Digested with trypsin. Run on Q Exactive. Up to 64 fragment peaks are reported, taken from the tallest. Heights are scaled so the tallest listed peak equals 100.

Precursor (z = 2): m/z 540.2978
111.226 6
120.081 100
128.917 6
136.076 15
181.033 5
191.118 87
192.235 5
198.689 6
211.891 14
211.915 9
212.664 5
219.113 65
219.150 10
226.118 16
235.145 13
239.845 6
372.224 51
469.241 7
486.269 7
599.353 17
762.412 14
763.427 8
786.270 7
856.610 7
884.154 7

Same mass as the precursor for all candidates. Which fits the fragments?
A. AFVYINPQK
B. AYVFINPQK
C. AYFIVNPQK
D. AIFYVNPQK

Answer: A, AFVYINPQK.

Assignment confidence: 99%
Peak assignments:
120.081: F immonium
136.076: Y immonium
191.118: a2
219.113: b2
226.118: int. PQ
372.224: y3
469.241: y4-NH3
486.269: y4
599.353: y5
762.412: y6